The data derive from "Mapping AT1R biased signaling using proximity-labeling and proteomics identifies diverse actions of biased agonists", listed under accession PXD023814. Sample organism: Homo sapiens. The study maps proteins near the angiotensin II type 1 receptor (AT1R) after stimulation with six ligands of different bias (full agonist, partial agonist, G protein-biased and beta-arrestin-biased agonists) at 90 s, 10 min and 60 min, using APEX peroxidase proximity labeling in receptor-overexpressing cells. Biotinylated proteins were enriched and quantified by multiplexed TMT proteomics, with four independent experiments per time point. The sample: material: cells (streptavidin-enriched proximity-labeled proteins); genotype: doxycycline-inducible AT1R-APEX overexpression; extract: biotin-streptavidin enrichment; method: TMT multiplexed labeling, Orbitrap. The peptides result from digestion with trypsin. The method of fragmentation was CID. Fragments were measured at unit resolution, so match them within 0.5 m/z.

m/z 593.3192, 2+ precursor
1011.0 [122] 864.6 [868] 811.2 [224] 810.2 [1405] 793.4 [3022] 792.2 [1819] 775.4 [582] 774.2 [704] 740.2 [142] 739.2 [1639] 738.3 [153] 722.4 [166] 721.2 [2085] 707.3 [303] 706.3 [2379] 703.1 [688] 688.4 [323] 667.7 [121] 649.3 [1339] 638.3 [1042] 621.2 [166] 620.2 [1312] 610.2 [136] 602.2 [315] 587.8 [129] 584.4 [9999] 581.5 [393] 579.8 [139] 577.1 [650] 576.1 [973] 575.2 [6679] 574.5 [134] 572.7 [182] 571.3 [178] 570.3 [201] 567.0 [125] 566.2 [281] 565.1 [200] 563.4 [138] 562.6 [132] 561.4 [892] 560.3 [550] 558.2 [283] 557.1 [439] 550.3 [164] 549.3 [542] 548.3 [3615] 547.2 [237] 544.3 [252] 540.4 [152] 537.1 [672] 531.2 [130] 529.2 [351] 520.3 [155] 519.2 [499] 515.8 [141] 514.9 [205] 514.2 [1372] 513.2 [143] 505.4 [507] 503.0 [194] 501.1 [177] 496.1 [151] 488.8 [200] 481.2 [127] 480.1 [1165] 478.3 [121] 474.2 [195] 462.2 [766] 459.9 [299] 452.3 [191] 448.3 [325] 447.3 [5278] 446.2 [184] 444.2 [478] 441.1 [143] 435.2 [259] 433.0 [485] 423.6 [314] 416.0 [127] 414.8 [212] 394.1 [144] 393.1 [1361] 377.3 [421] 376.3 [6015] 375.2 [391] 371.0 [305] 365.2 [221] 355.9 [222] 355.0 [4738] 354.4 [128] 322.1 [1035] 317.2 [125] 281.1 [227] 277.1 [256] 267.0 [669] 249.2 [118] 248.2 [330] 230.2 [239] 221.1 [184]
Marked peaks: y1 +K[+229.1629] = 376.3, y2 +A = 447.3, y3 +T = 548.3, y4 +T = 649.3, y5 +G = 706.3, y6 +S = 793.4, y7 +A = 864.6, y8^2+ +Y = 514.2, b3 +SAY = 322.1, b4 +A = 393.1, b5 +S = 480.1, b6 +G = 537.1, b7 +T = 638.3, b8 +T = 739.2, b9 +A = 810.2, y5-H2O = 688.4, b4-H2O = 375.2, b5-H2O = 462.2, b6-H2O = 519.2, b7-H2O = 620.2, b8-H2O = 721.2, b9-H2O = 792.2, a4 = 365.2, parent-H2O^2+ = 584.4, y1 iso1 = 377.3, b4 iso1 = 394.1, y2 iso1 = 448.3, b5 iso1 = 481.2, b6-H2O iso1 = 520.3, y3 iso1 = 549.3, b7-H2O iso1 = 621.2, y5 iso1 = 707.3, b8-H2O iso1 = 722.4, b8 iso1 = 740.2, b9 iso1 = 811.2
Potential peptides:
#1 SAYASGTTAK[+229.1629] 99%
Modified residues: a TMT 6/10/11-plex tag on K10
Calculated mass: 1184.6240 Da
Precursor error: -0.1 ppm
Share of listed intensity explained: 64%
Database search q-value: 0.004
Protein match: Afadin (AFDN, P55196)
Taxon: Homo sapiens
Precursor neutral mass: 1184.624 Da